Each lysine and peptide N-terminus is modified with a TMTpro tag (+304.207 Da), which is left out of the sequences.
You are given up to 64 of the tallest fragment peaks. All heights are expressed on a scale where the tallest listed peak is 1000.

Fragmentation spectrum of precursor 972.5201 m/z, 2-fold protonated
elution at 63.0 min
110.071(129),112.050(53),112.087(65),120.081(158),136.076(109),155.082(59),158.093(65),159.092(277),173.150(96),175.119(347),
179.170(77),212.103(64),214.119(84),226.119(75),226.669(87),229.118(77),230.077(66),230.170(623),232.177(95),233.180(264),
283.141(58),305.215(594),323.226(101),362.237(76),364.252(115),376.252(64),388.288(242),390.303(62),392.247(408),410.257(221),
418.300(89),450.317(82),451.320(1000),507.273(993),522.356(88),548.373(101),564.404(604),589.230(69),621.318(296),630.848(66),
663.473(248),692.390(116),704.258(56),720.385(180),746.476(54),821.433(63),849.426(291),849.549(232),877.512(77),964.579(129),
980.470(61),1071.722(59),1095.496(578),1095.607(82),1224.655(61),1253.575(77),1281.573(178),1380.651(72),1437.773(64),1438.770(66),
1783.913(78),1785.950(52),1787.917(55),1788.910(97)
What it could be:
1) SN(deam)NVEMDWVLK (confidence 99%)
Formula: C74[13C]14H140N16[15N]4O26S | Calculated monoisotopic mass: 1943.0319 Da | Intensity explained: 62% | Cleavages seen: 10 of 10 | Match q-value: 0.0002 | From protein: Heterogeneous nuclear ribonucleoprotein H (HNRNPH1, P31943) | Location: 88-98
Fragment ions: 159.092: immonium W, 214.119: NV internal, 229.118: VE internal, 230.077: N(deam)N internal, 305.215: cleaved tag, 364.252: a1, 392.247: b1, 451.320: y1, 507.273: b2, 564.404: y2, 621.318: b3, 663.473: y3, 692.390: a4, 720.385: b4, 821.433: a5, 849.426: b5, 849.549: y4, 964.579: y5, 980.470: b6, 1095.496: b7, 1224.655: y7, 1253.575: a8, 1281.573: b8, 1380.651: b9, 1437.773: y9, 1438.770: y9 13C

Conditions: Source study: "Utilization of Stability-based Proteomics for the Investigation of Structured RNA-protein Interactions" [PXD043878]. The sample was prepared from Homo sapiens. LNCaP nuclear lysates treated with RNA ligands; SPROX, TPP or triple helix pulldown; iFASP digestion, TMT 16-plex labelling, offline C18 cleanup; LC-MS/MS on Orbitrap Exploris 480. Experimental condition: strain: LNCaP; material: nuclear lysate. Digestion was done with trypsin. The instrument in this experiment was Orbitrap Exploris 480; ions were fragmented by HCD.